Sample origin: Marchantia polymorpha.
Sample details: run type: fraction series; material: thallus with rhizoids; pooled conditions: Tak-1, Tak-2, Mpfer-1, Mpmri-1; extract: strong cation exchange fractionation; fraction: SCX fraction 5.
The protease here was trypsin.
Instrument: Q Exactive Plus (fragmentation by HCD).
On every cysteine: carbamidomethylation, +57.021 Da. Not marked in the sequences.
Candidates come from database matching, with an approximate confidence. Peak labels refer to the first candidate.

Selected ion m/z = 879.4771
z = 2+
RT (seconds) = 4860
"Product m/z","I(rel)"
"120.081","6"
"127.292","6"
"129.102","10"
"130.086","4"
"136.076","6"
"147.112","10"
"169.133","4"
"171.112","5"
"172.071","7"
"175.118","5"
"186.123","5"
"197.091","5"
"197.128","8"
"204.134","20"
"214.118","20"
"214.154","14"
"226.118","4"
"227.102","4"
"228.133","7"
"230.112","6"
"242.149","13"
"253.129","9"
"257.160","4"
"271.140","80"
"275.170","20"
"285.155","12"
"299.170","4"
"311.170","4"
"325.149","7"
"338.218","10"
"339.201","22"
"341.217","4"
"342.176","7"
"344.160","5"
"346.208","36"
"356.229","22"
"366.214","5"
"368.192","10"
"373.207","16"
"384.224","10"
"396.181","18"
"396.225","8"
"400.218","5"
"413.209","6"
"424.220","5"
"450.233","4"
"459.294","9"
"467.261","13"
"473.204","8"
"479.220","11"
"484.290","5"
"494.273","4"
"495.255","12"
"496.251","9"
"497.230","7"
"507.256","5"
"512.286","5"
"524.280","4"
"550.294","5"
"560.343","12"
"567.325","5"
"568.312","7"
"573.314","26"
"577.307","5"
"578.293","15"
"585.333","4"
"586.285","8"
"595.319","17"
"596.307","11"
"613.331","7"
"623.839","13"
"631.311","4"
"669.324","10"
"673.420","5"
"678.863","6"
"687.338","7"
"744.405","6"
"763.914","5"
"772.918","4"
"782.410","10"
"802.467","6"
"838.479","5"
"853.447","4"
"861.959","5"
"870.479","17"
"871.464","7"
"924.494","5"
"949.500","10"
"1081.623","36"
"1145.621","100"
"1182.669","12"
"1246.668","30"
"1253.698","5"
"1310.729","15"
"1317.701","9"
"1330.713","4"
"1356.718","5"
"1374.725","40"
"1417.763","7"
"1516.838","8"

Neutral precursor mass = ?
That works out to 1756.940 Da: (m/z − 1.00728) × 2.

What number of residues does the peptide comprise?
Its length is 18 residues.

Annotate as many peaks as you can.
147.112 is y1 +K | 204.134 is y2 +G | 275.170 is y3 +A | 346.208 is y4 +A | 459.294 is y5 +I | 560.343 is y6 +T | 673.420 is y7 +L | 802.467 is y8 +E | 949.500 is y9 +M[Oxidation] | 1145.621 is y11 +PV | 573.314 is y11++ | 1246.668 is y12 +T | 623.839 is y12++ | 1317.701 is y13 +A | 1374.725 is y14 +G | 744.405 is y15++ +L | 772.918 is y16++ +G | 214.118 is b2 +VN | 271.140 is b3 +G | 384.224 is b4 +L | 512.286 is b6 +GA | 613.331 is b7 +T | 129.102 is y1-H2O | 130.086 is y1-NH3 | 257.160 is y3-H2O | 1081.623 is y11-CH4SO | 1182.669 is y12-CH4SO | 1310.729 is y14-CH4SO | 1356.718 is y14-H2O | 678.863 is y14-H2O++ | 763.914 is y16-H2O++ | 197.091 is b2-NH3 | 253.129 is b3-H2O | 366.214 is b4-H2O | 424.220 is b5-NH3 | 494.273 is b6-H2O | 495.255 is b6-NH3 | 595.319 is b7-H2O | 596.307 is b7-NH3 | 186.123 is a2 | 356.229 is a4 | 484.290 is a6 | 585.333 is a7 | 169.133 is int PV-CO | 171.112 is int GL | 172.071 is int NG | 197.128 is int PV | 228.133 is int GLG | 230.112 is int GAT | 242.149 is int LGA | 285.155 is int NGL | 299.170 is int GLGA | 342.176 is int NGLG | 344.160 is int PVM[Oxidation] | 473.204 is int PVM[Oxidation]E | 687.338 is int PVM[Oxidation]ELT

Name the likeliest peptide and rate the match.
VNGLGATPVM[Oxidation]ELTIAAGK, 0.99

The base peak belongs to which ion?
m/z 1145.621 represents y11, namely the last 11 residues (PVMELTIAAGK), charge 1+.

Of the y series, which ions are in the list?
y1, y2, y3, y4, y5, y6, y7, y8, y9, y11, y12, y13, y14, y15 and y16.

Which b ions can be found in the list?
b2, b3, b4, b6 and b7.

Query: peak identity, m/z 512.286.
The peak at m/z 512.286 belongs to b6, i.e. the first 6 residues (VNGLGA), charge 1+.